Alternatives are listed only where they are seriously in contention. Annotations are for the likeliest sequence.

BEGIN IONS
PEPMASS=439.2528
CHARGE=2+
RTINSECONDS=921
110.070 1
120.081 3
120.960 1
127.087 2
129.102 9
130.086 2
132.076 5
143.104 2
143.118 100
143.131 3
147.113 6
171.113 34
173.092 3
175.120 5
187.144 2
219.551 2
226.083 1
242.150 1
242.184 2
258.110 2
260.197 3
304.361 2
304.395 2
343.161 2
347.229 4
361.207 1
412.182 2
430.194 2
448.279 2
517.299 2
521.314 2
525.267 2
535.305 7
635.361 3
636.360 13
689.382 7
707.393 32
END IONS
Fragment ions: 147.113 = y1; 260.197 = y2; 347.229 = y3; 448.279 = y4; 535.305 = y5; 636.360 = y6; 707.393 = y7; 171.113 = b2; 242.150 = b3; 129.102 = y1-H2O; 130.086 = y1-NH3; 242.184 = y2-H2O; 517.299 = y5-H2O; 689.382 = y7-H2O; 143.118 = a2; 173.092 = int(AT)
Match: AVATSTSLK
Conf.: 99%
Calculated mass: 876.4916 Da
Intensity explained: 83%
Backbone bonds with an ion: 7 of 8
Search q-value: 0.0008
Protein: Uncharacterized protein (PCOR1329_LOCUS79703, A0ABN9XTJ8)
Measured neutral mass: 876.491 Da
Order not fixed by the main ion series: A1-V2

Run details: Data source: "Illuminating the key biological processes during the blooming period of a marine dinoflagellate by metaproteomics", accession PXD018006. organism=Prorocentrum donghaiense. Conditions of this sample: material: cells (field phytoplankton); setting: coastal sea, dinoflagellate bloom area; extract: tryptic peptides, high-pH reversed-phase fraction. The protease here was trypsin. Setup: Q Exactive HF, HCD.